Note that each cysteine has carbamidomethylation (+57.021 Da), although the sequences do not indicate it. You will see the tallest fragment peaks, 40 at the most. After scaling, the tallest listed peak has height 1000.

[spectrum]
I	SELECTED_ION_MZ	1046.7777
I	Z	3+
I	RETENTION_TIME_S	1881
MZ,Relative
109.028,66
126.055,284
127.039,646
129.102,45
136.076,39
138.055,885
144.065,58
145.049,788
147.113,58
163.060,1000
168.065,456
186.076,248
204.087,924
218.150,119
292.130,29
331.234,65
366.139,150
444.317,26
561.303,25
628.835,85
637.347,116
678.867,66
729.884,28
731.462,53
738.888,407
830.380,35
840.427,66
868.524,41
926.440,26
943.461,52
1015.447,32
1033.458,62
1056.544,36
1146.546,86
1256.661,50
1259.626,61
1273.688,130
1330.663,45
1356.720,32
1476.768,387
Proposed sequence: YQN[Glycan:HexNAc2Hex9]HSTVIIAK (prob. 90%)
Error: -1.8 ppm | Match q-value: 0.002 | Organism: Mus musculus | Neutral mass: 3137.311 Da
Peak annotations: y1-H2O at 129.102 | imm Y at 136.076 | HexNAc fragment at 138.055 | HexNAc fragment at 144.065 | y1 at 147.113 | HexNAc-2H2O at 168.065 | HexNAc-H2O at 186.076 | HexNAc at 204.087 | y2 at 218.150 | b2 at 292.130 | y3 at 331.234 | HexHexNAc at 366.139 | y4 at 444.317 | Y0 2+ at 637.347 | y7 at 731.462 | Y1 2+ at 738.888 | b7 at 830.380 | Y2 2+ at 840.427 | y8 at 868.524 | b8-NH3 at 926.440 | b8 at 943.461 | b9 at 1056.544 | Y0 at 1273.688 | Y1 at 1476.768

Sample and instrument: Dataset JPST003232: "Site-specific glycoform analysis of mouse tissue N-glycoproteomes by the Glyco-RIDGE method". Species: Mus musculus. The study maps site-specific N-glycoforms across six mouse tissues (kidney, liver, pancreas, spleen, stomach, testis) to compare glycan heterogeneity between tissues. It uses an MS1-based glycopeptide detection method (Glyco-RIDGE). Glycopeptides were desialylated and some were fractionated on reversed-phase (ODS) before LC-MS. Enzyme: trypsin. Run on LTQ Orbitrap Velos.